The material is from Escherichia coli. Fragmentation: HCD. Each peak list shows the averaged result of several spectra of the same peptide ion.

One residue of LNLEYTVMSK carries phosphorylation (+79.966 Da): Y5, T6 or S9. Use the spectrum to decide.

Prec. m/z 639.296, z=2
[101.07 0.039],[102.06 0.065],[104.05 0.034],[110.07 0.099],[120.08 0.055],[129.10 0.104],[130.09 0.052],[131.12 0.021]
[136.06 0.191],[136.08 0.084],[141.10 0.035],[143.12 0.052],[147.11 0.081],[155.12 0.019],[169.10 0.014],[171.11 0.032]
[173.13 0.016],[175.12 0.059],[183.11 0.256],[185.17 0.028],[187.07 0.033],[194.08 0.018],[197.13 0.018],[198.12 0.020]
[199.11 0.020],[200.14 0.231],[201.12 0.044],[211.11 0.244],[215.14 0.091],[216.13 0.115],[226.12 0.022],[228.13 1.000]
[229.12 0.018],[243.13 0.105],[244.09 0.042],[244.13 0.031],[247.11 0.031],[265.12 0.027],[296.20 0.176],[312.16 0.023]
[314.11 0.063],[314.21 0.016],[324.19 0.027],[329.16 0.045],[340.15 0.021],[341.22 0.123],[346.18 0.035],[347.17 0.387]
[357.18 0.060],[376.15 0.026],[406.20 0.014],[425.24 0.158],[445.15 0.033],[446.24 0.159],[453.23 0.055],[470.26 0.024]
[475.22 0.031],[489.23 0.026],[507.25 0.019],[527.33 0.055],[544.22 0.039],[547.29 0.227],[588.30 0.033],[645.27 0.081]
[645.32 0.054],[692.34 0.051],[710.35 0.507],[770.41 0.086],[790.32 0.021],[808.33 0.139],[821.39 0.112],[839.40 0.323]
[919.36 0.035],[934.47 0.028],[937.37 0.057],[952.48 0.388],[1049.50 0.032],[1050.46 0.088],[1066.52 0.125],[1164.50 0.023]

Ion evidence (y2 at 314.11, y3 at 445.15 and y4 at 544.22) fits S9, not T6. The ion evidence from y2 at 314.11, y4 at 544.22 and y5 at 645.27 matches a modified S9 and not a modification on Y5. The site is S9, that is, LNLEYTVMS[+79.9663]K.

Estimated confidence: very strong
Labelled peaks:
y1 147.11
y2 314.11
y3 445.15
y4 544.22
y5 645.27
y6 808.33
y7 937.37
y8 1050.46
y9 1164.50
b2 228.13
b3 341.22
b4 470.26
y1-H2O 129.10
y1-NH3 130.09
y2-H3PO4 216.13
y3-H3PO4 347.17
y4-H3PO4 446.24
y5-H3PO4 547.29
y6-H3PO4 710.35
y6-H2O 790.32
y7-H3PO4 839.40
y7-H2O 919.36
y8-H3PO4 952.48
y9-H3PO4 1066.52
b2-NH3 211.11
b3-NH3 324.19
b4-NH3 453.23
a2 200.14
internal TV-CO 173.13
internal TV-H2O 183.11
internal TV 201.12
internal LE-CO 215.14
internal LE 243.13
internal YT-H2O 247.11
internal YT 265.12
internal NLE 357.18
internal LEY 406.20
internal LEYT 507.25
immonium E 102.06
immonium M 104.05
immonium Y 136.08